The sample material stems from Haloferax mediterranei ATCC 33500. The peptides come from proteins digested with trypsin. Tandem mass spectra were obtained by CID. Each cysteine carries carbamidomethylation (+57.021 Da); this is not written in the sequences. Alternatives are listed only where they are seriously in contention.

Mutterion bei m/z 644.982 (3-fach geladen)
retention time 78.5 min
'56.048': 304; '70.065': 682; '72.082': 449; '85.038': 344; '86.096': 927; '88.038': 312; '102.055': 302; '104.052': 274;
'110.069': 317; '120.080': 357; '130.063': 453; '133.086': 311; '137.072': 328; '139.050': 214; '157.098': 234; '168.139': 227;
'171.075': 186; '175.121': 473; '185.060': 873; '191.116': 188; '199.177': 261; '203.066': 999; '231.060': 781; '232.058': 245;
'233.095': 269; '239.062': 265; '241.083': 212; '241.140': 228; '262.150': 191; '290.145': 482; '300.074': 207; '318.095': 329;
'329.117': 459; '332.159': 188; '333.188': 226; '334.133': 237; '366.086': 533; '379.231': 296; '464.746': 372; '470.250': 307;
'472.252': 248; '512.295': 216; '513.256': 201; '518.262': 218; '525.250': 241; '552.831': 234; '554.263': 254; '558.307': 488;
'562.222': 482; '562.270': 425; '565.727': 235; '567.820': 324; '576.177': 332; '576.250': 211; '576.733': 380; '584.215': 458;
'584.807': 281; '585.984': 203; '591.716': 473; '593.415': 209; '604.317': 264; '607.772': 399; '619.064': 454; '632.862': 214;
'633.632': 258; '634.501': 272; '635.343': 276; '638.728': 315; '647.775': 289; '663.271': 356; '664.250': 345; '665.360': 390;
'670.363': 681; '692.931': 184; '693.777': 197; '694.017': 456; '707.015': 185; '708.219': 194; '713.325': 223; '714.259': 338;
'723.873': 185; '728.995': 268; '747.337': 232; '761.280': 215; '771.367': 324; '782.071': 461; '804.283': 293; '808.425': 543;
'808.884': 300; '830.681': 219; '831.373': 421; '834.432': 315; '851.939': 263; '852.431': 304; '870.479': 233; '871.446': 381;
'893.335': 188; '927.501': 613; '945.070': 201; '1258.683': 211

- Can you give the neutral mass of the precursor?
  It comes to 1931.924 Da, via (m/z − 1.00728) × 3.

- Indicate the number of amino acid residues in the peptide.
  The peptide is 18 residues long.

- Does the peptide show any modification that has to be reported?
  No, none to report.

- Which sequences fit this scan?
  DDSGNDAFAIGTVTVHWK
Confidence: 0.90

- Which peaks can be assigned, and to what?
  333.19 y2; 470.25 y3; 670.36 y5; 870.48 y7; 927.50 y8; 1258.68 y11; 665.36 y12^2; 808.43 y15^2; 851.94 y16^2; 231.06 b2; 318.10 b3; 893.34 b9; 804.28 b8-H2O; 88.04 a1; 203.07 a2; 72.08 immonium V; 86.10 immonium L/I; 110.07 immonium H; 120.08 immonium F

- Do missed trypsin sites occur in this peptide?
  There are none.

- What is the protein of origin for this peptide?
  Uncharacterized protein (HFX_0423, I3R1P9), residues 108 to 125.